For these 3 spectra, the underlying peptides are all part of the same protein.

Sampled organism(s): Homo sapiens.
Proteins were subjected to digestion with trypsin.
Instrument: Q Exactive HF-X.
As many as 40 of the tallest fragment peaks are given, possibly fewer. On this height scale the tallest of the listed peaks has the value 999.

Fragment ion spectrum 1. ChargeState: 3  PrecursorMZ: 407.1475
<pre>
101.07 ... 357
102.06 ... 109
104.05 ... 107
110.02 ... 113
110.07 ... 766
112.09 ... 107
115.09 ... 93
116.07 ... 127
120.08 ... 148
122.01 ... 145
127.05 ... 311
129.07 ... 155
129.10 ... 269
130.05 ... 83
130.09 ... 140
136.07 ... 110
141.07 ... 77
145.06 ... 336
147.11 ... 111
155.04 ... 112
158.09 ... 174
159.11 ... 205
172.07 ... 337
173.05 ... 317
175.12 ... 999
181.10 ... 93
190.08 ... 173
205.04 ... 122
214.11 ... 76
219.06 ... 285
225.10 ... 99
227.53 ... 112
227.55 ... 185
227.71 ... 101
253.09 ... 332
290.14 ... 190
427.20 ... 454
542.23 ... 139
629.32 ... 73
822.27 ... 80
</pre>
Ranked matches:
  DGQPC[Methylthio]MDHDR	near certain
Assigned peaks:
101.07: Imm-Q
104.05: Imm-M
110.07: Imm-H
112.09: Imm-R-NH3
145.06: a2
155.04: b2-H2O
158.09: y1-NH3
173.05: b2
175.12: y1
214.11: y3++
225.10: internal-DH-CO
253.09: internal-DH
290.14: y2
427.20: y3
542.23: y4
822.27: y6

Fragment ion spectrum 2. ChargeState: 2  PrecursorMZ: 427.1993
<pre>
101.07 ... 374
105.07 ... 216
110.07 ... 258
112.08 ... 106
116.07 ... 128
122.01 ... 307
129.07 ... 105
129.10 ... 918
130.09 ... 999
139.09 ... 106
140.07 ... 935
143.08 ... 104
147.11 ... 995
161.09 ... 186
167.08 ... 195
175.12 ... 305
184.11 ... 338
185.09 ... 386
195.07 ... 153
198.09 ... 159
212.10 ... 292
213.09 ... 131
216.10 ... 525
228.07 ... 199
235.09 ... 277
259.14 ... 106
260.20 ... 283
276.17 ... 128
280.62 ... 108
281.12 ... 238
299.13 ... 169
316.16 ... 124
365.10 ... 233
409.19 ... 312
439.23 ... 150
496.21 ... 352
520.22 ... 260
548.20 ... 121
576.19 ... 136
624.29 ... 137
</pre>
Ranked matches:
  QTSQC[Methylthio]LK	near certain
Assigned peaks:
101.07: a1
129.10: y1-H2O
130.09: y1-NH3
147.11: y1
212.10: b2-H2O
213.09: b2-NH3
260.20: y2
299.13: b3-H2O
365.10: internal-SQC[Methylthio]
409.19: y3
520.22: y4-NH3
576.19: b5-H2O
624.29: y5

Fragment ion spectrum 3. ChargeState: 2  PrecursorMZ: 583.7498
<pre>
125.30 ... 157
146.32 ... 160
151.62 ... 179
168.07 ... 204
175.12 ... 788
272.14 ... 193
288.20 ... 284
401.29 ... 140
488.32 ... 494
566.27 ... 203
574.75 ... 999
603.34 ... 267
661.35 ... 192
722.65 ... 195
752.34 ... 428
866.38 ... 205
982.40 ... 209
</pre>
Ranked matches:
  QGDNC[Methylthio]DSIIR	near certain
Assigned peaks:
168.07: b2-H2O
175.12: y1
288.20: y2
401.29: y3
488.32: y4
574.75: parent-H2O++
603.34: y5
752.34: y6
866.38: y7

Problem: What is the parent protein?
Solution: Leucine--tRNA ligase, cytoplasmic (LARS1, Q9P2J5).

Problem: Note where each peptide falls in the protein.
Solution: DGQPCMDHDR (244-253), QTSQCLK (542-548), QGDNCDSIIR (1089-1098).

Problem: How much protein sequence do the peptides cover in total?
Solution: Residues covered: 27; residues in the protein: 1176; coverage: 2%.